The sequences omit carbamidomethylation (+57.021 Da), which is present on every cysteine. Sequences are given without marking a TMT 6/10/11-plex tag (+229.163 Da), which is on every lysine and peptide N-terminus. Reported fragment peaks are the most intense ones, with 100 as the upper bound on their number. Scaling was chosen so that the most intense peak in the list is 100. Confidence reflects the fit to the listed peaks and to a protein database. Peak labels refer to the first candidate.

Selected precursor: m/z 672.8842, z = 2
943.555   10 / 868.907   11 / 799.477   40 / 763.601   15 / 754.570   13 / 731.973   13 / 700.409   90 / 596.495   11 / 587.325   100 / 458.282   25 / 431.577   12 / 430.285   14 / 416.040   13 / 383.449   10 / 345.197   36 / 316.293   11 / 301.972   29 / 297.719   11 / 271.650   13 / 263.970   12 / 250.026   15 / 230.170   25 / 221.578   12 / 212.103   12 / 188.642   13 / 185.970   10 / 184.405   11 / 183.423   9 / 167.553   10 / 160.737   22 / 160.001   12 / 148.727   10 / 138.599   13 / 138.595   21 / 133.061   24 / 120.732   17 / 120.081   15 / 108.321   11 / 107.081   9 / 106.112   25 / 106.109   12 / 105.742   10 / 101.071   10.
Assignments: 133.061: y1+ | 345.197: b1+ | 458.282: b2+ | 587.325: b3+ | 700.409: b4+ | 799.477: b5+ | 430.285: a2+ | 101.071: imm(Q) | 230.170: tag ion
Peptide: DIELVITQAN - 98%
Mods: only the fixed ones; Theoretical neutral mass: 1343.7499 Da; Matched intensity: 45%; Bonds covered: 6 of 9; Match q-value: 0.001; Neutral mass: 1343.754 Da

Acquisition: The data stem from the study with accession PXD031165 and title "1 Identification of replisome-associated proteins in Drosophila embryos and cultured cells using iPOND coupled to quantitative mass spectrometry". Sample origin: Drosophila melanogaster. EdU pulse (about 10 min) or thymidine chase (30 min), formaldehyde fixation, click biotinylation, streptavidin capture; trypsin digestion, TMT10plex labelling, MudPIT LC-MS/MS on Exploris 480 (embryos) or Q Exactive HF (S2 cells), Proteome Discoverer search results. Sample conditions: material: whole embryos; time: 3-5 h after egg laying (post-MZT); extract: iPOND streptavidin pull-down of EdU-labelled nascent chromatin; multiplexed conditions: EdU pulse and thymidine chase replicates. The peptides result from digestion with trypsin. Fragmentation was carried out by HCD.